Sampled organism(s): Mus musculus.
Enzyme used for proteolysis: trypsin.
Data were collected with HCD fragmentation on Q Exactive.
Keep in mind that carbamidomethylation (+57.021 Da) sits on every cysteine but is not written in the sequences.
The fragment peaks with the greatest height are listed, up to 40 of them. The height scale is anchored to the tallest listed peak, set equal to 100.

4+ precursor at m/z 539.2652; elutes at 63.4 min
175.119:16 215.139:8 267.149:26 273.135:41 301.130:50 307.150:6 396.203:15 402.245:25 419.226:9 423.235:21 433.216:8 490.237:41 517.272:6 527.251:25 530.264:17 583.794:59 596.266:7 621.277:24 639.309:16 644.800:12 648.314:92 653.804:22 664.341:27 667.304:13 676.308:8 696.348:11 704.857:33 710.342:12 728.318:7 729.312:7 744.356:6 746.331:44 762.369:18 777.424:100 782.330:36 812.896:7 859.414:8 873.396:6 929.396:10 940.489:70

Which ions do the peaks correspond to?
175.12 y1 +R | 423.24 y3 +FT | 667.30 y5 +ED | 527.25 y8++ +TRE | 583.79 y9++ +I | 648.31 y10++ +E | 704.86 y11++ +I | 762.37 y12++ +D | 812.90 y13++ +T | 746.33 b7 | 859.41 b8 +I | 639.31 y10-H2O++ | 696.35 y11-NH3++ | 307.15 b6-H2O++ | 728.32 b7-H2O | 215.14 int. IT

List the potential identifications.
KGESQTDIEITREEDFTR
Chance of being right: 99%
Probably mixed in: HYLFDVQR (2+, m/z 539.28): 301.13 b2 | 402.25 y3 | 517.27 y4 | 664.34 y5 | 676.31 b5 | 777.42 y6 | 940.49 y7